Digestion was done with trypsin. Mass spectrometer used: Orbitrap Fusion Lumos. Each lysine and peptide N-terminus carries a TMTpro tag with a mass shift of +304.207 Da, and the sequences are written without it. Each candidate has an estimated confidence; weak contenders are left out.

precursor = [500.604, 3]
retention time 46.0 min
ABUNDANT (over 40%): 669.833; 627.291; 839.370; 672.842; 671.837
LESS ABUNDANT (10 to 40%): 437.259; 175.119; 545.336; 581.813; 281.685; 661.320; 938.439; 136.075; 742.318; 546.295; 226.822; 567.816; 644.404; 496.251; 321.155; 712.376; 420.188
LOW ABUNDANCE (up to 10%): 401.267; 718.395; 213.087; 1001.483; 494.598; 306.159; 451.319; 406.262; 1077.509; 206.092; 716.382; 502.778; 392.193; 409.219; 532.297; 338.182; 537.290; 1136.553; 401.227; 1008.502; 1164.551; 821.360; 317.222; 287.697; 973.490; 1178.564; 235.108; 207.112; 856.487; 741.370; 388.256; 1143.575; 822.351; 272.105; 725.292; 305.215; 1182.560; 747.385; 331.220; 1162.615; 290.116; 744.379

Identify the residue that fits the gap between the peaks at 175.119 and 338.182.
With a residue mass of 163.063, tyrosine (Y) matches the gap of 163.063.

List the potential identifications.
TRVPDMSAYR (99%)

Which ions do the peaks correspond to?
136.075 -> immonium Y | 175.119 -> y(1) | 207.112 -> internal AY-CO | 213.087 -> internal PD | 235.108 -> internal AY | 272.105 -> internal MSA-H2O | 281.685 -> b(2)++ | 290.116 -> internal MSA | 305.215 -> whole tag | 321.155 -> y(2)-NH3 | 331.220 -> b(3)++ | 338.182 -> y(2) | 392.193 -> y(3)-NH3 | 406.262 -> b(1) | 409.219 -> y(3) | 420.188 -> y(7)++ | 437.259 -> b(5)++ | 494.598 -> prec-H2O+++ | 496.251 -> y(4) | 502.778 -> b(6)++ | 537.290 -> b(7)-H2O++ | 545.336 -> b(2)-NH3 | 546.295 -> b(7)++ | 581.813 -> b(8)++ | 627.291 -> y(5) | 644.404 -> b(3)-NH3 | 725.292 -> y(6)-NH3 | 742.318 -> y(6) | 821.360 -> y(7)-H2O | 822.351 -> y(7)-NH3 | 839.370 -> y(7) | 856.487 -> b(5)-NH3 | 938.439 -> y(8) | 1077.509 -> y(9)-NH3 | 1162.615 -> b(8)

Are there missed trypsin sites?
After R2; 1 in total.